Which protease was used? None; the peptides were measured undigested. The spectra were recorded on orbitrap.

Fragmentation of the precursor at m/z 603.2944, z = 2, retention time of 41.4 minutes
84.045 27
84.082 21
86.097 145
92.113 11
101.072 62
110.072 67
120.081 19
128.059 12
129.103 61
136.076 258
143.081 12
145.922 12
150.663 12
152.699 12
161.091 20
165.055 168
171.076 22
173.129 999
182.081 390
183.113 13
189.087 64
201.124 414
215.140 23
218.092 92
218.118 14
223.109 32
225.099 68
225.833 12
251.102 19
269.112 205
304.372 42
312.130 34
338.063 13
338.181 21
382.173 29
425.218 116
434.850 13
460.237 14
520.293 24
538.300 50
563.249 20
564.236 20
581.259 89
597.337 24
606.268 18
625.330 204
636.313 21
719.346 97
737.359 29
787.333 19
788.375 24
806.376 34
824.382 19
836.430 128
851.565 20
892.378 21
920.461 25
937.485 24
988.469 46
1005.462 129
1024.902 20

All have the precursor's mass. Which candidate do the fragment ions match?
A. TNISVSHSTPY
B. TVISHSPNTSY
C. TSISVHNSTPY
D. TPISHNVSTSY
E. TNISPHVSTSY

B
Compare the matched b and y ions: 1 for A, 10 for B, 4 for C, 4 for D and 4 for E.

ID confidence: very strong, 99%
Matched peaks: 182.081 is y1, 269.112 is y2, 581.259 is y5, 892.378 is y8, 1005.462 is y9, 201.124 is b2, 538.300 is b5, 625.330 is b6, 836.430 is b8, 937.485 is b9, 251.102 is y2-H2O, 563.249 is y5-H2O, 564.236 is y5-NH3, 787.333 is y7-H2O, 183.113 is b2-H2O, 520.293 is b5-H2O, 920.461 is b9-NH3, 460.237 is b9-H2O^2+, 173.129 is a2, 597.337 is a6, 161.091 is internal TS-CO, 171.076 is internal TS-H2O, 189.087 is internal TS, 225.099 is internal SH, 312.130 is internal SHS, 338.181 is internal ISH, 425.218 is internal ISHS, 86.097 is L/I immonium, 110.072 is H immonium, 136.076 is Y immonium